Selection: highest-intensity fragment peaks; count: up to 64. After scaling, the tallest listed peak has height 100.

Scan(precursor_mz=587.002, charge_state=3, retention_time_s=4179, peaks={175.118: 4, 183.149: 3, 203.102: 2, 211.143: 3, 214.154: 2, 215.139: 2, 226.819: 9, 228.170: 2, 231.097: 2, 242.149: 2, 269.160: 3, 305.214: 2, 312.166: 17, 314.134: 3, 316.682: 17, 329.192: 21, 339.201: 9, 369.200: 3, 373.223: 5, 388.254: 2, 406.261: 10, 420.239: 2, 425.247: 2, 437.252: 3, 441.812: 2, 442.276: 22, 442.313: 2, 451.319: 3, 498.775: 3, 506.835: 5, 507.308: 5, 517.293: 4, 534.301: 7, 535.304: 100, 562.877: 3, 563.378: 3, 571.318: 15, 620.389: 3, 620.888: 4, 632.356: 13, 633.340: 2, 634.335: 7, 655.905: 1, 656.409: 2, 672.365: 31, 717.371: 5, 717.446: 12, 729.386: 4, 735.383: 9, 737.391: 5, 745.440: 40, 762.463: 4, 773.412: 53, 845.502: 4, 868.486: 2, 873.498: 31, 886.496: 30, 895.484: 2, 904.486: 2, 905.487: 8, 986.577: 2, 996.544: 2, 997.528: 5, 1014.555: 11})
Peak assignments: y1 +R at 175.118; y3 +PG at 329.192; y4 +L at 442.276; y5 +E at 571.318; y6 +T at 672.365; y7 +T at 773.412; y8 +I at 886.496; y9 +Q at 1014.555; b1 +(tmtpro)-T at 406.261; b2 +E at 535.304; b3 +P at 632.356; b4 +L at 745.440; b5 +Q at 873.498; b6 +I at 986.577; y3-NH3 at 312.166; y4-NH3 at 425.247; y8-H2O at 868.486; y9-H2O at 996.544; y9-NH3 at 997.528; y9-H2O²⁺ at 498.775; b2-H2O at 517.293; a2 at 507.308; a4 at 717.446; a5 at 845.502; int(PL-CO) at 183.149; int(TT) at 203.102; int(PL) at 211.143; int(LQ-CO) at 214.154; int(IT) at 215.139; int(TE) at 231.097; int(LQ) at 242.149; int(PLQ) at 339.201; whole tag at 305.214
Top hit: (tmtpro)-TEPLQITTELPGR
Posterior probability: 0.99
Modified residues: a TMTpro tag on the N-terminus
Theoretical neutral mass: 1757.9848 Da
Matched intensity: 79%
Bonds covered: 11 of 12
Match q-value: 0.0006

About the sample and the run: Enzyme used for proteolysis: trypsin. The measurements were made on Orbitrap Fusion Lumos.